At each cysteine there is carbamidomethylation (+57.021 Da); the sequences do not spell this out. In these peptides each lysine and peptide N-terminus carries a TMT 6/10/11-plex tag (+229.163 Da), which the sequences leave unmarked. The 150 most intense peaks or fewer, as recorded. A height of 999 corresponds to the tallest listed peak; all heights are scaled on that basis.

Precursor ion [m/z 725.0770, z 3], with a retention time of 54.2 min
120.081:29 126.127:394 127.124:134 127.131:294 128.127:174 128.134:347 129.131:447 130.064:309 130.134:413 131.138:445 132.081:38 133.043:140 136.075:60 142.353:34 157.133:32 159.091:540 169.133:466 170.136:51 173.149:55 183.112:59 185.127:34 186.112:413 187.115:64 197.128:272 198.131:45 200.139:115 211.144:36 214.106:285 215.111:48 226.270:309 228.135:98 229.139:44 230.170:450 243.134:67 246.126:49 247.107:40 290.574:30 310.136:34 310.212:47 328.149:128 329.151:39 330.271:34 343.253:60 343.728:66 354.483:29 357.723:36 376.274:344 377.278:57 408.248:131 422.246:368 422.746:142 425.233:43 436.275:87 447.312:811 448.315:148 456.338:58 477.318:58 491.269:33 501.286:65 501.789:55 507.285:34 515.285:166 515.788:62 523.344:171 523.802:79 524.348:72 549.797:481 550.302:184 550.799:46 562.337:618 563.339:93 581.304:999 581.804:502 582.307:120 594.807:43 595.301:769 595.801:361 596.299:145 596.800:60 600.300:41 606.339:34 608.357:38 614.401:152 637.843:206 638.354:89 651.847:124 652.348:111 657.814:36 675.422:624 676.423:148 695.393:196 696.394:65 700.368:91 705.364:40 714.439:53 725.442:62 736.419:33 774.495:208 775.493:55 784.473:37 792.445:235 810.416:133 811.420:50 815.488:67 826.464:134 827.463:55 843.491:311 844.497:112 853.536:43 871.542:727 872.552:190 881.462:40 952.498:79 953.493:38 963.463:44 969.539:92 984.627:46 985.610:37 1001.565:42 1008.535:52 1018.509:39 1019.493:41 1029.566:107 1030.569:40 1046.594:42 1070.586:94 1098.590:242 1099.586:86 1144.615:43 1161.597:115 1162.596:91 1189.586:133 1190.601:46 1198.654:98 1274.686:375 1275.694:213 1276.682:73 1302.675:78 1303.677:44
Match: RNTLEWCLPVIDAK, probability 0.99
Modifications: only the fixed ones
Chemical formula: C92[13C]8H163N23[15N]2O26S
Calculated monoisotopic mass: 2172.2131 Da
Cleavages seen: 10 of 13
Protein match: Coatomer subunit delta (ARCN1, P48444)
Order not fixed by the main ion series: R1-L4
Explained peaks: tag reporter (126.127) | tag reporter (127.124) | tag reporter (127.131) | tag reporter (128.127) | tag reporter (128.134) | tag reporter (129.131) | tag reporter (130.134) | tag reporter (131.138) | immonium C(cam) (133.043) | immonium W (159.091) | int. PV-CO (169.133) | int. PV-CO isotope (170.136) | int. PV (197.128) | int. PV isotope (198.131) | int. LP (211.144) | cleaved tag (230.170) | int. LE (243.134) | int. LPV (310.212) | b4 2+ (357.723) | y1 (376.274) | y1 isotope (377.278) | b5 2+ (422.246) | b5 2+ isotope (422.746) | y6 2+ (436.275) | y2 (447.312) | y2 isotope (448.315) | b6 2+ (515.285) | b6 2+ isotope (515.788) | y3 (562.337) | y3 isotope (563.339) | b7 2+ (595.301) | b7 2+ isotope (595.801) | b7 2+ 2nd isotope (596.299) | b7 2+ 3rd isotope (596.800) | b8 2+ (651.847) | b8 2+ isotope (652.348) | y4 (675.422) | y4 isotope (676.423) | b9 2+ (700.368) | b4 (714.439) | y5 (774.495) | y5 isotope (775.493) | a5 (815.488) | b5-NH3 (826.464) | b5-NH3 isotope (827.463) | b5 (843.491) | b5 isotope (844.497) | y6-H2O (853.536) | y6 (871.542) | y6 isotope (872.552) | y7 (984.627) | a6 (1001.565) | b6 (1029.566) | b6 isotope (1030.569) | a7 (1161.597) | a7 isotope (1162.596) | b7 (1189.586) | a8 (1274.686) | a8 isotope (1275.694) | b8 (1302.675) | b8 isotope (1303.677)

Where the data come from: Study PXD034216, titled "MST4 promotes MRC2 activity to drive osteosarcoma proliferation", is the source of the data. The biological material was derived from Homo sapiens. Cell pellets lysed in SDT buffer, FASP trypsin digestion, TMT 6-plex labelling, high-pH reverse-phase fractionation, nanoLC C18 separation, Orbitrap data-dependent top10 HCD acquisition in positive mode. Protease: trypsin. Mass spectrometer: Orbitrap Fusion. Fragmentation method: HCD.